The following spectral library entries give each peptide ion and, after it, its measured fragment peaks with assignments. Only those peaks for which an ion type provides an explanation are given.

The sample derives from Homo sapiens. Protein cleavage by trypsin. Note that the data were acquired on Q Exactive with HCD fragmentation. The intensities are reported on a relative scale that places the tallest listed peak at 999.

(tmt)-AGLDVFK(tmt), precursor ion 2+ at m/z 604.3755
120.0808: 75 Imm-F
230.1702: 999 tag ion
273.2119: 152 a1
301.2073: 133 b1
358.2289: 156 b2
376.2754: 389 y1
443.3183: 104 a3
471.3146: 113 b3
523.3449: 254 y2
586.3400: 715 b4
595.3693: 31 precursor-H2O²⁺
622.4129: 271 y3
657.4130: 55 a5
685.4089: 172 b5
737.4390: 125 y4
832.4783: 50 b6
907.5424: 113 y6
Assignment confidence: 99%

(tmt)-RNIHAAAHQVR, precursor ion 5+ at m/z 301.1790
143.0812: 141 internal AA
158.0925: 232 y1-NH3
175.1191: 795 y1
181.1080: 156 internal HA-CO
193.6392: 308 b1²⁺
209.1032: 154 internal HA
230.1704: 232 tag ion
250.6606: 999 b2²⁺
250.8230: 202 b4³⁺
270.1559: 517 y4²⁺
274.1874: 407 y2
297.1613: 148 y8³⁺
305.6745: 163 y5²⁺
332.6798: 139 y6-NH3²⁺
375.7324: 866 b4²⁺
385.2189: 428 y3-NH3
402.2467: 511 y3
411.2502: 545 b5²⁺
446.7700: 263 b6²⁺
483.2859: 185 b2-NH3
539.3032: 187 y4
596.3707: 139 b3-NH3
610.3384: 144 y5
Assignment confidence: 99%

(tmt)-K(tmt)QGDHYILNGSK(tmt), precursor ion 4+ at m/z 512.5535
136.0758: 391 Imm-Y
230.1701: 247 tag ion
342.2027: 93 b5³⁺
376.2757: 210 y1
444.2710: 999 b4²⁺
463.3070: 63 y2
503.7943: 31 b5-H2O²⁺
520.3295: 171 y3
594.3320: 218 b6²⁺
617.3446: 58 y4-NH3
634.3721: 184 y4
650.8735: 35 b7²⁺
730.4325: 48 y5-NH3
747.4568: 88 y5
887.5356: 40 b4
Assignment confidence: 99%